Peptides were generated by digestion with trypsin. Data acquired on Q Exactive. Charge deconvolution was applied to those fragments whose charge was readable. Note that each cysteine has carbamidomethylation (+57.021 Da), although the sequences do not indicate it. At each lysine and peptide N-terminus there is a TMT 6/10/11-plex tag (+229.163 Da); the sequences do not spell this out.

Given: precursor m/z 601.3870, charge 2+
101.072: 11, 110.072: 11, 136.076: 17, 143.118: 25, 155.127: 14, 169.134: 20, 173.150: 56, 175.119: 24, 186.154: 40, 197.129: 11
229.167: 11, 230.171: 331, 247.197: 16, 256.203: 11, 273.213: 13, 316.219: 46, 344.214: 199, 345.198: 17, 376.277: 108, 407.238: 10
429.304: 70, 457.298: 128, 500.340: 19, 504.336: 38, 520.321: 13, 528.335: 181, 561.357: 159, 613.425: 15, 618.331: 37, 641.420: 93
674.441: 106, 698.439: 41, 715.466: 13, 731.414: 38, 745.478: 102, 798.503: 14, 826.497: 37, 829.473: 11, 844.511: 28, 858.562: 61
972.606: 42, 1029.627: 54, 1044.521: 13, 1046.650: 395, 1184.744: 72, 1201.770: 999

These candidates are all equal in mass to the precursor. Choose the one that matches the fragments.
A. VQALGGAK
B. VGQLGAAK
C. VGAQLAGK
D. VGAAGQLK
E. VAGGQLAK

VQALGGAK, candidate A. Totals of matched b and y ions: 10 for A, 2 for B, 6 for C, 6 for D and 4 for E.

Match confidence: fairly confident, 95%
Labelled peaks: 376.277 (y1); 504.336 (y3); 561.357 (y4); 674.441 (y5); 745.478 (y6); 457.298 (b2); 528.335 (b3); 641.420 (b4); 698.439 (b5); 826.497 (b7); 429.304 (a2); 500.340 (a3); 613.425 (a4); 798.503 (a7); 1201.770 (prec); 101.072 (Imm-Q); 230.171 (tag ion)